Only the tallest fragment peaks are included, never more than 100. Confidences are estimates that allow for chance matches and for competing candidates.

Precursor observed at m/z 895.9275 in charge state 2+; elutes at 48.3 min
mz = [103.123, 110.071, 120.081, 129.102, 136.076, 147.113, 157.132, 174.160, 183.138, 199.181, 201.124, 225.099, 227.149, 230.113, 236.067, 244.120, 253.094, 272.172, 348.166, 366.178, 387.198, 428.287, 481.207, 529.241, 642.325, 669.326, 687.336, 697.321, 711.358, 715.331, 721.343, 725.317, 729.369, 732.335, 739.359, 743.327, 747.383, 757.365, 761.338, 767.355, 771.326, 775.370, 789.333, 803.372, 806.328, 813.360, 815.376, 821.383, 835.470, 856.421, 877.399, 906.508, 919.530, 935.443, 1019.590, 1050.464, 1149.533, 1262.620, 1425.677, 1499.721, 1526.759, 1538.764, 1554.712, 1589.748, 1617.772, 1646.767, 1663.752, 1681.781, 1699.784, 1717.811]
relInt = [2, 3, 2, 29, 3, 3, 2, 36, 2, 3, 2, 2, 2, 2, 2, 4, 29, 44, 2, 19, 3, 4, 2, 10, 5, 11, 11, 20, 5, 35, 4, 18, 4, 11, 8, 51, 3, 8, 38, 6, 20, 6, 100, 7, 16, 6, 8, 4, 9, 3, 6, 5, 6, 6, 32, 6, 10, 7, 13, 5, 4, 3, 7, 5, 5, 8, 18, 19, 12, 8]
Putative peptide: DHIYIVDAYAGWDPR
Probability: 99%
Mods: none
Formula: C83H115N21O24
Matched intensity: 21%
Order not fixed by the main ion series: D1-H2, A8-W12, P14-R15
Peak annotations: 110.07 (immonium H), 136.08 (immonium Y), 225.10 (a2), 253.09 (b2), 272.17 (y2), 348.17 (b3-18), 366.18 (b3), 387.20 (y3), 529.24 (b4), 642.33 (b5), 856.42 (b7), 935.44 (y8), 1050.46 (y9), 1149.53 (y10), 1262.62 (y11), 1425.68 (y12), 1538.76 (y13)

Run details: Enzyme used for proteolysis: trypsin.